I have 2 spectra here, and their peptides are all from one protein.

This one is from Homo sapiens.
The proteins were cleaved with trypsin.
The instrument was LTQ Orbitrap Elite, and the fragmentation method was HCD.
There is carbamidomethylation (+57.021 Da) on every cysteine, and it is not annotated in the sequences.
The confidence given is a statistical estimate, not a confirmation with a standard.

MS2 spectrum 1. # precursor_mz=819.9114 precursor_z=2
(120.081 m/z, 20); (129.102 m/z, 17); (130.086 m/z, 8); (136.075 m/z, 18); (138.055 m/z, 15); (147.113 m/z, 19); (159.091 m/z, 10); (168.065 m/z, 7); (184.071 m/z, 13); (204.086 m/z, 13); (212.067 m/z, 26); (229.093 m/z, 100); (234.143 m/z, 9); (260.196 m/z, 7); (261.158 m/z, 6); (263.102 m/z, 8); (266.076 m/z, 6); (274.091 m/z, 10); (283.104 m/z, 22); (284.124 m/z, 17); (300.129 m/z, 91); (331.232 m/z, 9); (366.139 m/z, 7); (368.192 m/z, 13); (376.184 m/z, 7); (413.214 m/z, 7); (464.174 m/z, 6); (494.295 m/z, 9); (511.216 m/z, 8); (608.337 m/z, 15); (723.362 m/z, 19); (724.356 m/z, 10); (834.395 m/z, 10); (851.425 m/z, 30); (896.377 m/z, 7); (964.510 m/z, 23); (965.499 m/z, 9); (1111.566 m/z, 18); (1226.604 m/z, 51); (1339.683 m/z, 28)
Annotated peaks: 147.113 is y1+ | 260.196 is y2+ | 331.232 is y3+ | 494.295 is y4+ | 608.337 is y5+ | 723.362 is y6+ | 851.425 is y7+ | 964.510 is y8+ | 1111.566 is y9+ | 1226.604 is y10+ | 1339.683 is y11+ | 229.093 is b2+ | 300.129 is b3+ | 413.214 is b4+ | 129.102 is y1-H2O+ | 130.086 is y1-NH3+ | 834.395 is y7-NH3+ | 212.067 is b2-NH3+ | 283.104 is b3-NH3+ | 511.216 is b5-NH3+ | 261.158 is int. FI | 263.102 is int. DF | 376.184 is int. IDF | 464.174 is int. DNYA | 120.081 is imm(F) | 136.075 is imm(Y)
Putative peptide: NNAIDFIQDNYALK, 0.99

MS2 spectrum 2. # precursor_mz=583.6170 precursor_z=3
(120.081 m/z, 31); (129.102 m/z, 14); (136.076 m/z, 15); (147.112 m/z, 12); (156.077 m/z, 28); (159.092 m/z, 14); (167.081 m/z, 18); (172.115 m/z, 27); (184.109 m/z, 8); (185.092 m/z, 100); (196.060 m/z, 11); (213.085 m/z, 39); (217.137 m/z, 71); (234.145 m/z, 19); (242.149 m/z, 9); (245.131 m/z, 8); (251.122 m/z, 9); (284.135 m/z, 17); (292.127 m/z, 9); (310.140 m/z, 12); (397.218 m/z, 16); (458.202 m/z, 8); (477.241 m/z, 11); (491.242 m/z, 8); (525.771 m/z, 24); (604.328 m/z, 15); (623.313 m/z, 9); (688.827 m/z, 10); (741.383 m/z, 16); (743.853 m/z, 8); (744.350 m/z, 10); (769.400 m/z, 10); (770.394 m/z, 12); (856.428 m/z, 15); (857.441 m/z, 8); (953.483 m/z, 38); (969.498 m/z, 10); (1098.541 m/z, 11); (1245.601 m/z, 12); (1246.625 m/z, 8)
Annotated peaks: 147.112 is y1+ | 234.145 is y2+ | 491.242 is y4+ | 604.328 is y5+ | 741.383 is y6+ | 969.498 is y8+ | 1098.541 is y9+ | 1245.601 is y10+ | 623.313 is y10++ | 688.827 is y11++ | 245.131 is b2+ | 129.102 is y1-H2O+ | 743.853 is y12-H2O++ | 744.350 is y12-NH3++ | 217.137 is a2+ | 120.081 is imm(F)
Putative peptide: MLQMFEDLHIQESK, 0.99

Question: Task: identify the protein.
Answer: Multimerin-1 (MMRN1, Q13201).

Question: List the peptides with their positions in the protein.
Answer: MLQMFEDLHIQESK (560-573), NNAIDFIQDNYALK (736-749).

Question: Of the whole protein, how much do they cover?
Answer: Of the 1228 residues in the protein, the peptides cover 28, or 2%.